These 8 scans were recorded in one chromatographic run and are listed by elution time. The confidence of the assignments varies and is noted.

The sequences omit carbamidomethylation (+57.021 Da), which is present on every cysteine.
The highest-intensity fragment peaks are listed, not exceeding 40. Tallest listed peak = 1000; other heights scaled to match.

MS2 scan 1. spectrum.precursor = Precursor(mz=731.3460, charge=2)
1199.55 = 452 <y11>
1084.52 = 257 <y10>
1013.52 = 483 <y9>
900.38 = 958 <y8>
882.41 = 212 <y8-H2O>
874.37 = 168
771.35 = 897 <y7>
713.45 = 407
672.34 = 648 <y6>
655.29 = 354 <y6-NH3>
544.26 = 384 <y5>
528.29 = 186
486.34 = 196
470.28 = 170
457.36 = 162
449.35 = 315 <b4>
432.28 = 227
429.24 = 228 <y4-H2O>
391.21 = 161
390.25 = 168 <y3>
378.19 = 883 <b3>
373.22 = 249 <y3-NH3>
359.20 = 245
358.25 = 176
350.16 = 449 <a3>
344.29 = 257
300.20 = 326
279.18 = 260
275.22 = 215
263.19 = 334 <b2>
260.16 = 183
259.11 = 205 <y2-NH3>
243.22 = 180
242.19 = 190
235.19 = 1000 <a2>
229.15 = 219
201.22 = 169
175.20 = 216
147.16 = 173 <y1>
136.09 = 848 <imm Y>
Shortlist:
- VYDALEVQN(-nh3)GNEK (low)
- VYDALEVQNGN(-nh3)EK (very low)

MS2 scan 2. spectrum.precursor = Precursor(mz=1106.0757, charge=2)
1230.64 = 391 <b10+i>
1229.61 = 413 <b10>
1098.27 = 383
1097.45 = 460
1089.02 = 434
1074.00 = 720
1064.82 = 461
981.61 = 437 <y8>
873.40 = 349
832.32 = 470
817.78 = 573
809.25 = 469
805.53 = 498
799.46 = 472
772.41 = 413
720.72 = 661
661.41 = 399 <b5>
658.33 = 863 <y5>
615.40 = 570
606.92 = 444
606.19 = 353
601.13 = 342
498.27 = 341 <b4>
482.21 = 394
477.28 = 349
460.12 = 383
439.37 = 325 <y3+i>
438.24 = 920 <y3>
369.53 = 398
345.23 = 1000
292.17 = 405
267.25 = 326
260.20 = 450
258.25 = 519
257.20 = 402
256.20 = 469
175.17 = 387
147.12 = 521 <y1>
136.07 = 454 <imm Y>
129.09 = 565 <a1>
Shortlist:
- RLVEYHQMTAPLIGYYQK selected as M+1 (very high)

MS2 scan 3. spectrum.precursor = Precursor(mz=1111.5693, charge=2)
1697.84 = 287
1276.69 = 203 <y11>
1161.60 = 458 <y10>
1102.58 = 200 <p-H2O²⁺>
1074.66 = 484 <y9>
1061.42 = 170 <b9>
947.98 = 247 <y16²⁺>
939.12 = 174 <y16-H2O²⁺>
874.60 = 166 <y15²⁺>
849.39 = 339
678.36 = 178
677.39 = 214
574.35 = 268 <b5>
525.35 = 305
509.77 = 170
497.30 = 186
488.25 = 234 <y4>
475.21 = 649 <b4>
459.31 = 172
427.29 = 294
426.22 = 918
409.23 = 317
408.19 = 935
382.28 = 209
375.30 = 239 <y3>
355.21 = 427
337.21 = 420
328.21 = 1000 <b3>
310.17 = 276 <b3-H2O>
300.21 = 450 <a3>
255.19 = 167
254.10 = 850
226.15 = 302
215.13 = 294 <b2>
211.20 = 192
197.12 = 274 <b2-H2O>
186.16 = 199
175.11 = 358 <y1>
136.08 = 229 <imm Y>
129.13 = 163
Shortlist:
- (ac)-DGIFVEDKDSPYVNLIVTR (moderate)

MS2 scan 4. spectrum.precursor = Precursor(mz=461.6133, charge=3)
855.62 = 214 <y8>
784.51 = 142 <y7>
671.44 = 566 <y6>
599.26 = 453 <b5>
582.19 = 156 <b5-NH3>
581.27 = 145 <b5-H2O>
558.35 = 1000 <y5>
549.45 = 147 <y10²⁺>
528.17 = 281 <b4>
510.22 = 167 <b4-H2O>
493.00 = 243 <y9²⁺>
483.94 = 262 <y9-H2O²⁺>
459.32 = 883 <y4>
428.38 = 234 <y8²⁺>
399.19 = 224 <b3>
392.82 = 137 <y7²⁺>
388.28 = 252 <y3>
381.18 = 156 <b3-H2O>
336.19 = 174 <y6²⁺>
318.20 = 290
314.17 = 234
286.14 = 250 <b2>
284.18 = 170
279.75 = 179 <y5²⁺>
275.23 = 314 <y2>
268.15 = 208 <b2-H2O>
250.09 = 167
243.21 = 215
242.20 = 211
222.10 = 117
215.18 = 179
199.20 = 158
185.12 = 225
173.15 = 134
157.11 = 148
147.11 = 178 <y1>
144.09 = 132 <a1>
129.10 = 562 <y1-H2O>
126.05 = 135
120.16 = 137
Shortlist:
- (ac)-ENLEALLVALKK (high)

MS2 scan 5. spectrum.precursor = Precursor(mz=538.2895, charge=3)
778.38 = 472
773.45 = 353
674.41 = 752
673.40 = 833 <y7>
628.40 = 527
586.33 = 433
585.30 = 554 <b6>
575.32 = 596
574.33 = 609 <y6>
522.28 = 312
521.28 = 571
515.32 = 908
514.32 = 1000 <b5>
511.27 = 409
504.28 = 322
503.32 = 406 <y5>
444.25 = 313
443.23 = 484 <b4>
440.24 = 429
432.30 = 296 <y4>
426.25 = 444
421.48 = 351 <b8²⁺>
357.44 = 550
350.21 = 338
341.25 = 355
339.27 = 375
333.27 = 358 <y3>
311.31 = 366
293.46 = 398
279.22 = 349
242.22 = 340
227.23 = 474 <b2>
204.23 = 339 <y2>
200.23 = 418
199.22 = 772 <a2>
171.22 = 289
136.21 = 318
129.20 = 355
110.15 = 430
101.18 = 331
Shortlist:
- (+26)-SLTDAAQQVVAAVEGK (high)

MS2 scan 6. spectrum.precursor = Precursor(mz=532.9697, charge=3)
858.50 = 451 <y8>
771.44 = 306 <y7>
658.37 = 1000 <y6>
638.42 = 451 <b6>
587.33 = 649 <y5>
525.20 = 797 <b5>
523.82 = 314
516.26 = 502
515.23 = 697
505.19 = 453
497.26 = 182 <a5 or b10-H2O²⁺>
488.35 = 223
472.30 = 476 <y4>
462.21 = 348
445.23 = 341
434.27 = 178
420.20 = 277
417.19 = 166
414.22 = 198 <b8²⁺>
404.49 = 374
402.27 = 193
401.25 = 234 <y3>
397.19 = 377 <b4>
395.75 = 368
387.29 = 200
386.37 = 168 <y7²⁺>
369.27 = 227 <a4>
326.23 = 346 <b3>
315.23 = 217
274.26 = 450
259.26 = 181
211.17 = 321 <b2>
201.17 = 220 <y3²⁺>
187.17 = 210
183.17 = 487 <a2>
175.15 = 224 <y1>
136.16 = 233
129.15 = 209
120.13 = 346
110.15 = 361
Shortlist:
- (+26)-ALDAQLTSLADALLR (high)

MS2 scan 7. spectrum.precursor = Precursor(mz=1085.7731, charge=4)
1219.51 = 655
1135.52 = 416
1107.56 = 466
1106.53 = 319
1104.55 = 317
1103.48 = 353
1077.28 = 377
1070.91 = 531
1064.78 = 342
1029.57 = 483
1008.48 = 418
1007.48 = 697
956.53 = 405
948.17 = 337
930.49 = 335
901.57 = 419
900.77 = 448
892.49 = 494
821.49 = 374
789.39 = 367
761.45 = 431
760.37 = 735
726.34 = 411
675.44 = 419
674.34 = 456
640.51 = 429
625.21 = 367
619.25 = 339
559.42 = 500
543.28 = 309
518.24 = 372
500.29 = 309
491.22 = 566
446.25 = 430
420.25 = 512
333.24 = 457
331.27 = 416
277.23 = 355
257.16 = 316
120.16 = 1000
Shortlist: no reliable match

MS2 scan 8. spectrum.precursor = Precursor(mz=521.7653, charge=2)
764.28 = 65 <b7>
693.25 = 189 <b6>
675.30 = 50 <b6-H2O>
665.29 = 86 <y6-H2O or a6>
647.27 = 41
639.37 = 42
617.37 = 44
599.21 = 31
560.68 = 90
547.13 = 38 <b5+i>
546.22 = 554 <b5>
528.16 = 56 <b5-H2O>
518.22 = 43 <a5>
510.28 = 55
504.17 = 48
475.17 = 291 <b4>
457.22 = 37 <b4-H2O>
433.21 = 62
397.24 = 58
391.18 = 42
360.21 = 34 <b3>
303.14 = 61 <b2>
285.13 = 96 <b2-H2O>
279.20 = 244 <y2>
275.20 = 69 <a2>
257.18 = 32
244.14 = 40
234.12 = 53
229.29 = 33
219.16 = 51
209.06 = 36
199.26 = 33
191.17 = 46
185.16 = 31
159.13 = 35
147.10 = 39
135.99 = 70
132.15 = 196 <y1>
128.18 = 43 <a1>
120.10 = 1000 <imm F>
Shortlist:
- (ac)-LFGDAFAFI (high)

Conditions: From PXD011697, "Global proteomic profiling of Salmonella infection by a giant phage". The sample analysed here came from Salmonella phage SPN3US. Sample details: material: cells; medium: M9CA medium with glucose. Digestion was done with trypsin. The instrument was Orbitrap Fusion Lumos. Expect fragment mass errors of up to 0.5 m/z.